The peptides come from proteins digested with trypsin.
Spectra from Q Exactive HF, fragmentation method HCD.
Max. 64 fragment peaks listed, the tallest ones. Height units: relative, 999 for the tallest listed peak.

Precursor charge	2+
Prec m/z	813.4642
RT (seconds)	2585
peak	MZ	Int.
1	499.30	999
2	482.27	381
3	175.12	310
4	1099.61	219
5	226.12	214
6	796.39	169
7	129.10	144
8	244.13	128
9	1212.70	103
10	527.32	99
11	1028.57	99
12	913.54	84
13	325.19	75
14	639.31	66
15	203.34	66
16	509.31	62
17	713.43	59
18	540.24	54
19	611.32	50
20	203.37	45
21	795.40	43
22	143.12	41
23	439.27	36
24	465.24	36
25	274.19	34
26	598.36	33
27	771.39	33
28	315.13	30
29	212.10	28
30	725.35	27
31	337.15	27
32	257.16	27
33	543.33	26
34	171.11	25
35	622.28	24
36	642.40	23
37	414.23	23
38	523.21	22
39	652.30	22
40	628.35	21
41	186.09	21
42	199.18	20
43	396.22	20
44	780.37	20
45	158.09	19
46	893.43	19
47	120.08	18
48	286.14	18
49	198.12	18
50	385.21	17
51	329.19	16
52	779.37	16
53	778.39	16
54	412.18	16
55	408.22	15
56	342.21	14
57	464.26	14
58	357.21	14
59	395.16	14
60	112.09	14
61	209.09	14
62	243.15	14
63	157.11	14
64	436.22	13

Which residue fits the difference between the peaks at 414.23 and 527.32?
The residue matching the gap of 113.09 is leucine or isoleucine (L/I), residue mass 113.08.

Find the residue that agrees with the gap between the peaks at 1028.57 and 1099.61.
Difference 71.04, in line with alanine (A) (residue mass 71.04).

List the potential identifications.
GIDKLADTVAVTLGPR (99%)

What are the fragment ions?
112.09 (Imm-R-17); 143.12 (a2); 157.11 (y1-18); 158.09 (y1-17); 171.11 (b2); 175.12 (y1); 286.14 (b3); 329.19 (y3); 357.21 (int(IDK)); 396.22 (b4-18); 414.23 (b4); 509.31 (b5-18); 527.32 (b5); 598.36 (b6); 642.40 (y6); 713.43 (y7); 913.54 (y9); 1028.57 (y10); 1099.61 (y11); 1212.70 (y12)

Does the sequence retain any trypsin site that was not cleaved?
1 altogether: after K4.

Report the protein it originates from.
Uncharacterized protein (PCOR1329_LOCUS47556, A0ABN9UD93, Prorocentrum cordatum), residues 154 to 169.